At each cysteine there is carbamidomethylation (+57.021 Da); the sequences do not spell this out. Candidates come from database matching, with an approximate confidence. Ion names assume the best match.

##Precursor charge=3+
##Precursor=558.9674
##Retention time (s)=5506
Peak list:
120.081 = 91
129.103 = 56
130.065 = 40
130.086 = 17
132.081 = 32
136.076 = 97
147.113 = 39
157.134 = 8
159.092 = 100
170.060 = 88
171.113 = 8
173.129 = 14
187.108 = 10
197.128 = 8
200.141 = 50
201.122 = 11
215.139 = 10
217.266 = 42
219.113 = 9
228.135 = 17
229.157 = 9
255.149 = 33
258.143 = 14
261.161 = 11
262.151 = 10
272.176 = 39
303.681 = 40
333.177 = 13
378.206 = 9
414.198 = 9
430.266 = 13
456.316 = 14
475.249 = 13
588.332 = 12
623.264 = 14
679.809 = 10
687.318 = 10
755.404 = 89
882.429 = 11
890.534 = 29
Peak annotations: imm(F) 120.081, y7 755.404, y1-H2O 129.103, a2 200.141, y1 147.113, b2 228.135, y1-NH3 130.086, y4 430.266, b4 414.198, y7++ 378.206
Candidates:
- INADIFFVPNNPVSK 0.90
PTMs: none; Chemical formula: C78H119N19O22; Theoretical neutral mass: 1673.8777 Da; Intensity explained: 34%; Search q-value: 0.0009; Protein: PDZ domain-containing protein (IGS65_005330, A0AAX1K0X9); Residues: 287-301; Organism: Streptococcus mutans; Residues the ladder does not order: I1-N2, A3-D4, I5-V8, P9-N11, P12-S14

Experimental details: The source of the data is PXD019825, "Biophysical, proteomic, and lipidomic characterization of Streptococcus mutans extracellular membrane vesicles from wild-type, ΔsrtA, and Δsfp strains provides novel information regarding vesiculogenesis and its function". Sampled organism(s): Streptococcus mutans serotype C. Bligh and Dyer protein extraction, trypsin/Lys-C digestion, nanoLC on C18 with a 260 min gradient, Q Exactive HF Orbitrap, label-free, data-dependent acquisition. The sample: material: cytoplasmic membrane; medium: Terleckyj defined medium; genotype: wild type. Protein digestion was performed with trypsin. The peptides were measured on Q Exactive HF.